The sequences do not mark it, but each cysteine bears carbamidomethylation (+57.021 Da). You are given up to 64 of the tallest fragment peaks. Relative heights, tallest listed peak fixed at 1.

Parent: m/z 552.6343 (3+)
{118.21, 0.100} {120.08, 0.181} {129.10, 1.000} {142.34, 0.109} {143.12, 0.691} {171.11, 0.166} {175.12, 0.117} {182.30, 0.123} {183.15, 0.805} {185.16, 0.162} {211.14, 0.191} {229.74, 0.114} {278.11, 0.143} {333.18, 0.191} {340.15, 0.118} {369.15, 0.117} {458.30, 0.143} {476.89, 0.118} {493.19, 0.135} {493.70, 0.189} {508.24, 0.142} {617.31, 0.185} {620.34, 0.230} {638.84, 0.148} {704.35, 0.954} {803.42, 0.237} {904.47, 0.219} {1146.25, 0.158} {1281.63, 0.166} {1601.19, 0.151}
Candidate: AVPLGSVQTVSGHTFR
Conf.: 90%
Modified residues: none
Backbone bonds with an ion: 6 of 15
Protein: O-phosphoseryl-tRNA(Sec) selenium transferase (Sepsecs, A6IJH3)
Protein positions: 405-420
Protein's organism: Rattus norvegicus
Precursor neutral mass: 1654.881 Da
Residues the ladder does not order: A1-V2, P3-Q8, G12-F15
Peak identities: 175.12 (y1), 617.31 (y5), 704.35 (y6), 803.42 (y7), 904.47 (y8), 171.11 (b2), 508.24 (y9-NH3(2+)), 143.12 (a2), 120.08 (F immonium)

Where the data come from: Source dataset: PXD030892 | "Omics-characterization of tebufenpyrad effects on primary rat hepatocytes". The analysed material came from Rattus norvegicus. Protease: trypsin. The mass spectrometer was Q Exactive.